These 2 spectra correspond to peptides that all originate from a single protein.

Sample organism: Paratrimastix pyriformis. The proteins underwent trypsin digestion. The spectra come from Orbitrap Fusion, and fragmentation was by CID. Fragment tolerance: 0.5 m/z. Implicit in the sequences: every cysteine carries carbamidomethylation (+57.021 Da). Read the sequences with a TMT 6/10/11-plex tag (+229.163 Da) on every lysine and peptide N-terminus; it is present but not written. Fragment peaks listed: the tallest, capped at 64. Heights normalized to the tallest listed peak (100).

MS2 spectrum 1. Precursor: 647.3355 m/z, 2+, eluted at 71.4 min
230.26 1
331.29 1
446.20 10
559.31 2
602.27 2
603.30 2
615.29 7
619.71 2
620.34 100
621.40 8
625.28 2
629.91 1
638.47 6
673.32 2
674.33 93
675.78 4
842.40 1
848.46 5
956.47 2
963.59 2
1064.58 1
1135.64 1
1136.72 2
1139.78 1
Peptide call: TDIDPANYR - 99%
Peak assignments: 620.34 y5, 848.46 y7, 446.20 b2, 559.31 b3, 674.33 b4, 842.40 b6, 956.47 b7, 638.47 parent-H2O^2, 621.40 y5 M+1

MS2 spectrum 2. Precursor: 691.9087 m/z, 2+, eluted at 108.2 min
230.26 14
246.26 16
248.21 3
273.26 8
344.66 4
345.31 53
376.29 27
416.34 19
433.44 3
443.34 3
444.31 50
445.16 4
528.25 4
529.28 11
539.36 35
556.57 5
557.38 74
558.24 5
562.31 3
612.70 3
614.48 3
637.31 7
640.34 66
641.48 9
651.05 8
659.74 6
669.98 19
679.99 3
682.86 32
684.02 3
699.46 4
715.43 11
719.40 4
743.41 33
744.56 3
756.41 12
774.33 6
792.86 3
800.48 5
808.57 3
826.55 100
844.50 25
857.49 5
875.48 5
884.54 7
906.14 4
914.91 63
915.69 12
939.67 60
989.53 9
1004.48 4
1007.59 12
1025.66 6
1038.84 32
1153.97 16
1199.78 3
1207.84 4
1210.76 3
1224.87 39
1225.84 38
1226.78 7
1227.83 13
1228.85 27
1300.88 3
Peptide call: DVLWTYK - 99%
Peak assignments: 376.29 y1, 539.36 y2, 640.34 y3, 826.55 y4, 939.67 y5, 1038.84 y6, 345.31 b1, 444.31 b2, 557.38 b3, 743.41 b4, 844.50 b5, 1007.59 b6, 808.57 y4-H2O, 989.53 b6-H2O, 416.34 a2, 529.28 a3, 715.43 a4, 682.86 parent-H2O^2, 445.16 b2 M+1, 558.24 b3 M+1, 641.48 y3 M+1, 744.56 b4 M+1

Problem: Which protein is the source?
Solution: GPI anchored protein (PAPYR_1979, A0ABQ8UQH4).